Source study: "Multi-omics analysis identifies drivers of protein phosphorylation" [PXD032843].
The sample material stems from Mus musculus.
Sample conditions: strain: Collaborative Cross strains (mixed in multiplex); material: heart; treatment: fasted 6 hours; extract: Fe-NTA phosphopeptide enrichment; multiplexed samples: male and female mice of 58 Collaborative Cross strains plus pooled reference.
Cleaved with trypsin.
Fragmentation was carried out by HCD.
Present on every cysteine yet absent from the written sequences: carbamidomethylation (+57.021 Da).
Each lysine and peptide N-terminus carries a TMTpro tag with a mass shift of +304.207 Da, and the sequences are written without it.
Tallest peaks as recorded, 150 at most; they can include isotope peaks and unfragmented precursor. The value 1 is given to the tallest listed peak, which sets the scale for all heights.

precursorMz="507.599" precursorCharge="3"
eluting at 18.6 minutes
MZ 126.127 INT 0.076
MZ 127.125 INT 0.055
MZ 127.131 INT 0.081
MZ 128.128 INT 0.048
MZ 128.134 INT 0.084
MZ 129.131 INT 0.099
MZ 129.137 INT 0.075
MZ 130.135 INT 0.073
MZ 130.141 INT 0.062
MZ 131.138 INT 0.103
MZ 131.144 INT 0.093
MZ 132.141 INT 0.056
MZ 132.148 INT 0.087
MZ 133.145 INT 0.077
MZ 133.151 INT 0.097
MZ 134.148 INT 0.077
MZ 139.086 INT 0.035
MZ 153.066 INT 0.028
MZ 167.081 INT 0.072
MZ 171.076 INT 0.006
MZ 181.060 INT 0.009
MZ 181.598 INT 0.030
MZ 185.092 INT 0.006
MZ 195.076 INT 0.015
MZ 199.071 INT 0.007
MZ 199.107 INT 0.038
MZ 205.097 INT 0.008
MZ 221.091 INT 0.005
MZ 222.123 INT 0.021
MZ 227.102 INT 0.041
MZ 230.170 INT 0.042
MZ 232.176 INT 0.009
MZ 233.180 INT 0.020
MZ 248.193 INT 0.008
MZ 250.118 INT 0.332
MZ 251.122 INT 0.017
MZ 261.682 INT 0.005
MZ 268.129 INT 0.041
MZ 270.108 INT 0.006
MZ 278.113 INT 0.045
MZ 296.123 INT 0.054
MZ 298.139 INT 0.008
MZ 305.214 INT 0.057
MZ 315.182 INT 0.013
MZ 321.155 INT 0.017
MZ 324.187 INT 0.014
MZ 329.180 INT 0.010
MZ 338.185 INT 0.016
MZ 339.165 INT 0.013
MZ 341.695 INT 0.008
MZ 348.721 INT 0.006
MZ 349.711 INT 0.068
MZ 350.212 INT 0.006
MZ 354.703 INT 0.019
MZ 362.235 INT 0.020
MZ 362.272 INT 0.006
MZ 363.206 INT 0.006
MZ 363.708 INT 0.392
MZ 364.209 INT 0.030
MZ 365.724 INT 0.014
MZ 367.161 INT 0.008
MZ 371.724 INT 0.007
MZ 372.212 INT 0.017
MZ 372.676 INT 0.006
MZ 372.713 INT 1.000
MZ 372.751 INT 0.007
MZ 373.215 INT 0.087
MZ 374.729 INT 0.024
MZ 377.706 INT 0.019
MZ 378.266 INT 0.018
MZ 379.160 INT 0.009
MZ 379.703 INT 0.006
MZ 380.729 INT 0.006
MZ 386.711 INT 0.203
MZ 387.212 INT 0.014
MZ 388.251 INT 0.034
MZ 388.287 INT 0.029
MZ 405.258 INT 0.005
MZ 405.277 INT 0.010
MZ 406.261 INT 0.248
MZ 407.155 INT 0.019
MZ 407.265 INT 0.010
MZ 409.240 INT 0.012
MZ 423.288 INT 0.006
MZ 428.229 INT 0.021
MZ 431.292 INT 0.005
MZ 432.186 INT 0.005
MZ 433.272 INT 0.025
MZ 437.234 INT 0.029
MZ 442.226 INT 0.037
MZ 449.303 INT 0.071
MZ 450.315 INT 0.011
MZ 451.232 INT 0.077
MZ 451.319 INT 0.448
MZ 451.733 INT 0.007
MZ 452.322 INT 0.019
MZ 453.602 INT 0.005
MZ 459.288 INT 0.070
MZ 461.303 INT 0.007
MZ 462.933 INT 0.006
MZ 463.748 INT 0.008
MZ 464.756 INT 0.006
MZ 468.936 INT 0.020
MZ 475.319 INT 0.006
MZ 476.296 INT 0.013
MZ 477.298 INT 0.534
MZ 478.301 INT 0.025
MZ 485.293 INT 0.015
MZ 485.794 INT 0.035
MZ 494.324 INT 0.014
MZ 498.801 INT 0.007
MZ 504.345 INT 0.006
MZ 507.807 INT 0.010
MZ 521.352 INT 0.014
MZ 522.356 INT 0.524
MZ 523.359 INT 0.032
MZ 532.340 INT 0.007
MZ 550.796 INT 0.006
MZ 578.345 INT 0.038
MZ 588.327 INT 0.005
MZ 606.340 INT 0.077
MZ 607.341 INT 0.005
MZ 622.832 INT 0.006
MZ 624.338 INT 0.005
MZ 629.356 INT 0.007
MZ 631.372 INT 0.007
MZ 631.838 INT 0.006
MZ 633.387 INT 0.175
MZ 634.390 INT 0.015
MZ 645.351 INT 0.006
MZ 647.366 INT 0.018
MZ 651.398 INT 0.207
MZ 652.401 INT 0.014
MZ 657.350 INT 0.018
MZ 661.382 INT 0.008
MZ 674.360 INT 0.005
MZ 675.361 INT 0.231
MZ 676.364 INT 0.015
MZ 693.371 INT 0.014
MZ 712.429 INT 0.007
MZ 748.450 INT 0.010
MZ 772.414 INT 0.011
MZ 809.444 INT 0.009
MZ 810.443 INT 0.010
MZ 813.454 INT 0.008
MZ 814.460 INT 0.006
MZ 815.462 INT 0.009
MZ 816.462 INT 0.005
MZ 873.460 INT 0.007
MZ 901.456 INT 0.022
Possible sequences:
1. TAES(ph)PEAK, probability 99%
Mods: phosphorylation on S4
Molecular formula: C50[13C]14H108N11[15N]4O24P
Intensity explained: 55%
Backbone bonds with an ion: 7 of 7
Species: Mus musculus
Neutral mass: 1519.775 Da
Residues the ladder does not order: none
Explained peaks: 126.127: reporter ion; 127.125: reporter ion; 127.131: reporter ion; 128.128: reporter ion; 128.134: reporter ion; 129.131: reporter ion; 129.137: reporter ion; 130.135: reporter ion; 130.141: reporter ion; 131.138: reporter ion; 131.144: reporter ion; 132.141: reporter ion; 132.148: reporter ion; 133.145: reporter ion; 133.151: reporter ion; 134.148: reporter ion; 199.107: int. PE-CO; 227.102: int. PE; 261.682: y2(2+); 298.139: int. PEA; 305.214: cleaved tag; 365.724: y4-H2O(2+); 374.729: y4(2+); 378.266: a1; 406.261: b1; 407.265: b1 iso1; 409.240: y5-H3PO4(2+); 449.303: a2; 451.319: y1; 452.322: y1 iso1; 459.288: b2-H2O; 477.298: b2; 478.301: b2 iso1; 504.345: y2-H2O; 522.356: y2; 523.359: y2 iso1; 578.345: a3; 588.327: b3-H2O; 606.340: b3; 607.341: b3 iso1; 633.387: y3-H2O; 634.390: y3-H2O iso1; 651.398: y3; 652.401: y3 iso1; 675.361: b4-H3PO4; 676.364: b4-H3PO4 iso1; 748.450: y4; 772.414: b5-H3PO4; 901.456: b6-H3PO4